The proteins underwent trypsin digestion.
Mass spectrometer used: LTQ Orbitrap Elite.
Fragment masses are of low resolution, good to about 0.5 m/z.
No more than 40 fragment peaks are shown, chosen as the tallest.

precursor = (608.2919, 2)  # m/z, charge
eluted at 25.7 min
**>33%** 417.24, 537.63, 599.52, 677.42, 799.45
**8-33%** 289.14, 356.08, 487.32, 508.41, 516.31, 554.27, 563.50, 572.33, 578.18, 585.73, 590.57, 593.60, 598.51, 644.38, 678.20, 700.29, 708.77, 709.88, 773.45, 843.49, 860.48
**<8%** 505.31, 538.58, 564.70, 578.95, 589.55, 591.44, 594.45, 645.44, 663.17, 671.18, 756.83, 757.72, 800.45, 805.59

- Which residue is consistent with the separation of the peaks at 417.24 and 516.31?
  Spacing 99.07 -> valine (V), residue mass 99.07.

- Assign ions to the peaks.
  y2+ = 289.14, b3+ = 356.08, y3+ = 417.24, y8++ = 487.32, y4+ = 516.31, b5-H2O+ = 554.27, b5+ = 572.33, precursor-H2O++ = 599.52, y5+ = 644.38, y5+ 13C = 645.44, b6+ = 700.29, y6+ = 773.45, b7+ = 799.45, b7+ 13C = 800.45, y7+ = 860.48

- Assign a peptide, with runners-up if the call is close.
  * [-17.0265]-QMISEQVQNR, 99%

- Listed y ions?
  y2, y3, y4, y5, y6, y7 and y8.

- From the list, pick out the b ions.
  b3, b5, b6 and b7.

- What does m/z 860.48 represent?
  m/z 860.48 corresponds to y7+, i.e. the last 7 residues (SEQVQNR), charge 1+.